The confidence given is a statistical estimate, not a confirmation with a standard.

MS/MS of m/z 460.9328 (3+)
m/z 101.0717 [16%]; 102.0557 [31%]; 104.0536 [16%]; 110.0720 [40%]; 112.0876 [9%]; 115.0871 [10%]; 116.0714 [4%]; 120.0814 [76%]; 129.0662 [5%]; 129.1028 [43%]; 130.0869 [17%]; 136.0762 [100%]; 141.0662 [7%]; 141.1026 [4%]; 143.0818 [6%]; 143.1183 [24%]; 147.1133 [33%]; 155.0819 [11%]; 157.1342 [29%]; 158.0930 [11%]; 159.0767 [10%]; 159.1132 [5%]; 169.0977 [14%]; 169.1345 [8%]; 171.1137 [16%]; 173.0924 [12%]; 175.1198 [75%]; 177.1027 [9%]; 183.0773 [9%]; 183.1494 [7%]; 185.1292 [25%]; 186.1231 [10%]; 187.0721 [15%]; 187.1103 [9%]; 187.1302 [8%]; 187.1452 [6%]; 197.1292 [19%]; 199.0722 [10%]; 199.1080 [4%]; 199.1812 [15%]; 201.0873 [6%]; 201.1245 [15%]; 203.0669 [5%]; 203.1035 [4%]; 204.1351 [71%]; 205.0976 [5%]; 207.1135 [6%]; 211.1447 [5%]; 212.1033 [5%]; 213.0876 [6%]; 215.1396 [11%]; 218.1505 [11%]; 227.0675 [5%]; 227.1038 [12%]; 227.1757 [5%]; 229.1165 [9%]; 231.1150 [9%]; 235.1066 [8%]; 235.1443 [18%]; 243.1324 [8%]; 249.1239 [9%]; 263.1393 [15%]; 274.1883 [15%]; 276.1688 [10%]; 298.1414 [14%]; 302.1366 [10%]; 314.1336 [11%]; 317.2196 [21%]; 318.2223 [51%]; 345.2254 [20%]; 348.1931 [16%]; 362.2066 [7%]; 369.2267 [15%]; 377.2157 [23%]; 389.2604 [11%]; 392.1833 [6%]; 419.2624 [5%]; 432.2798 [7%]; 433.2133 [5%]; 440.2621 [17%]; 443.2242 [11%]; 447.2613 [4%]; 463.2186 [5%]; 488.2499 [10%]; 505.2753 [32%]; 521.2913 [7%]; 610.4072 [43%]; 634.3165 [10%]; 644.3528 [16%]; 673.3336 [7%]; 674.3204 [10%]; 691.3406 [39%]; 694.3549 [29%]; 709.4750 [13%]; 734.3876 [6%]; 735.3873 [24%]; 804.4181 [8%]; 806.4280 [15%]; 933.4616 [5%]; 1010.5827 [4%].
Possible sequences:
1. EAGLSDVVPRPLK 90%
PTMs: none | Theoretical neutral mass: 1379.7773 Da | Mass error: -0.5 ppm | Explained intensity: 14% | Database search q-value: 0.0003 | Protein's organism: Streptomyces rimosus | Order not shown by the fragments: E1-A2, G3-V7, P9-L12
Peak annotations:
- y1, 147.1133
- y5, 610.4072
- y6, 709.4750
- b2, 201.0873
- y1-18, 129.1028
- y1-17, 130.0869
- b2-18, 183.0773
- a1, 102.0557
- a2, 173.0924
- Imm-R-17, 112.0876

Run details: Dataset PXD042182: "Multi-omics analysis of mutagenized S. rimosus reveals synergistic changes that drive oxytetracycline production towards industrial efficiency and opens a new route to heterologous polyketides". The sample originates from Streptomyces rimosus subsp. rimosus. Sample conditions: material: cells. Proteins were digested with trypsin. What were the spectra measured on? Q Exactive HF. Multiply charged fragments may be listed at their singly charged m/z, since the data were charge-deconvoluted.